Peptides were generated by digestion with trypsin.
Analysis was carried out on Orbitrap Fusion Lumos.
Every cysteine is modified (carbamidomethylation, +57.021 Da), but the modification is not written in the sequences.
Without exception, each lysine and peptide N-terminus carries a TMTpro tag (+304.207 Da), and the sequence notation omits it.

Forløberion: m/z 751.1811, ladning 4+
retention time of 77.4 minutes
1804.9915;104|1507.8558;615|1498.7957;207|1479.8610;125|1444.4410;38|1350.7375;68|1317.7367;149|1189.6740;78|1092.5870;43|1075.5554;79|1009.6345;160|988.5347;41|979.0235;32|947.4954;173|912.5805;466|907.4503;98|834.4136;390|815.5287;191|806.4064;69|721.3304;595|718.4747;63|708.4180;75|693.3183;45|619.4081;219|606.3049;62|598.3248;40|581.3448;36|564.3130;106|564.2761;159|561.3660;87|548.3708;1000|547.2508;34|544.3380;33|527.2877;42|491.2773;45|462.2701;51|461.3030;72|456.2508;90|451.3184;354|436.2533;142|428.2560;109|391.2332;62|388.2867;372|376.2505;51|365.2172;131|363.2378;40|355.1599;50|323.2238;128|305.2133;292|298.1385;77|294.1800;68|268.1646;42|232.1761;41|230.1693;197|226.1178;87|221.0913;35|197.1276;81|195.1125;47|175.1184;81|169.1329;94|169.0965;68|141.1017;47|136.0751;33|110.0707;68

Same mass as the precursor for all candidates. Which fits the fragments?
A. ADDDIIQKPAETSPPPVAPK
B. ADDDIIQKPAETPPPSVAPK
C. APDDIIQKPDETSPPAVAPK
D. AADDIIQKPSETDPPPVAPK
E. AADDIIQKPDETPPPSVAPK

Result: A, ADDDIIQKPAETSPPPVAPK. Tally of matched b and y ions: 16 for A, 13 for B, 5 for C, 8 for D and 6 for E.

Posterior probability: 99%
Matched peaks: 548.3708 y2; 1507.8558 b8; 721.3304 b4; 912.5805 y6; 834.4136 b5; 451.3184 y1; 305.2133 intact tag; 619.4081 y3; 815.5287 y5; 947.4954 b6; 1009.6345 y7; 365.2172 int PPVA; 1479.8610 a8; 1804.9915 b11; 169.1329 int PV-CO; 561.3660 int QK; 197.1276 int PV; 1075.5554 b7; 298.1385 int PAE; 294.1800 int PPV; 169.0965 int PA; 718.4747 y4; 391.2332 int PPPV; 606.3049 b3; 376.2505 b1; 462.2701 int PPPVA; 141.1017 int PA-CO; 195.1125 int PP; 491.2773 b2; 268.1646 int PVA